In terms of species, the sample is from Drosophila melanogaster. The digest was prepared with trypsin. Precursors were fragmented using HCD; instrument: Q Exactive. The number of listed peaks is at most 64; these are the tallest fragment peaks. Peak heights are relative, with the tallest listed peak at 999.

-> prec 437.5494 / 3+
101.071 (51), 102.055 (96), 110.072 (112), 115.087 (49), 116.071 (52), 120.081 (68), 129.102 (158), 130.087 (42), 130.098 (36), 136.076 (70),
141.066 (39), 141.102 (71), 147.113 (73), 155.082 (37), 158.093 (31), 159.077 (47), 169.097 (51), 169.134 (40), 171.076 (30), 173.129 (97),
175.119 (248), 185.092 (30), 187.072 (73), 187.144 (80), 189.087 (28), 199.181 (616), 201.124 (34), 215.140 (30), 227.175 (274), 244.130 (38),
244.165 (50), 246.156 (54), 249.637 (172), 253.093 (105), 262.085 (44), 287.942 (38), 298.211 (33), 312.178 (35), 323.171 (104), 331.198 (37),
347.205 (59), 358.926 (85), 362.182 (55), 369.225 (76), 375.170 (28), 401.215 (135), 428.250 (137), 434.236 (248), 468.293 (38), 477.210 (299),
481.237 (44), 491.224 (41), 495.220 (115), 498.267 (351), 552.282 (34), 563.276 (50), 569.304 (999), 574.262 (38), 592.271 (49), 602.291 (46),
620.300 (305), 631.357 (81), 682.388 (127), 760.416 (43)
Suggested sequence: ELHDPVGESTAR, probability 99%
Calculated monoisotopic mass: 1309.6262 Da; Precursor error: +0.1 ppm; Bond coverage: 8 of 11; Species: Drosophila melanogaster; Observed mass: 1309.626 Da
Peaks accounted for:
a1: 102.055
imm(H): 110.072
y1-NH3: 158.093
y1: 175.119
a2: 215.140
y2: 246.156
y3: 347.205
b3-H2O: 362.182
y4: 434.236
b4-H2O: 477.210
b4: 495.220
y5: 563.276
b5-H2O: 574.262
b5: 592.271
y6-H2O: 602.291
y6: 620.300